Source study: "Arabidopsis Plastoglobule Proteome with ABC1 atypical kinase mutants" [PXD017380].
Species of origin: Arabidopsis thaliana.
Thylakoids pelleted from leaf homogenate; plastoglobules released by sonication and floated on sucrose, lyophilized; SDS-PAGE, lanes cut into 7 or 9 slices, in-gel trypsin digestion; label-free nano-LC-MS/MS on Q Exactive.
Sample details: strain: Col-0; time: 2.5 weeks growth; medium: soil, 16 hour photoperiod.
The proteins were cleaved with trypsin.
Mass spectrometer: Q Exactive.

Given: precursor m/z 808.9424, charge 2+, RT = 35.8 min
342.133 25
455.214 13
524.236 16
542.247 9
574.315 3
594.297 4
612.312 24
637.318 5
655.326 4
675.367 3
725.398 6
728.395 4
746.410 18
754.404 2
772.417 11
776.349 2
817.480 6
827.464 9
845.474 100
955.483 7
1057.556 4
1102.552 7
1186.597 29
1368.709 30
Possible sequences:
- KLSSSATAVPDELSLV, high
Molecular formula: C70H121N17O26
Calculated monoisotopic mass: 1615.8669 Da
Error: +2.1 ppm
Cleavages seen: 6 of 15
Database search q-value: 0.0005
Order not shown by the fragments: K1-A6, P10-D11, L13-V16
What each peak is:
342.133 25 internal PDE
455.214 13 internal PDEL
524.236 16 unknown
542.247 9 internal PDELS
574.315 3 b6
594.297 4 unknown
612.312 24 unknown
637.318 5 unknown
655.326 4 unknown
675.367 3 b7
725.398 6 unknown
728.395 4 b8-H2O
746.410 18 b8
754.404 2 y7-H2O
772.417 11 y7
776.349 2 unknown
817.480 6 a9
827.464 9 b9-H2O
845.474 100 b9
955.483 7 unknown
1057.556 4 b11
1102.552 7 unknown
1186.597 29 b12
1368.709 30 b14-H2O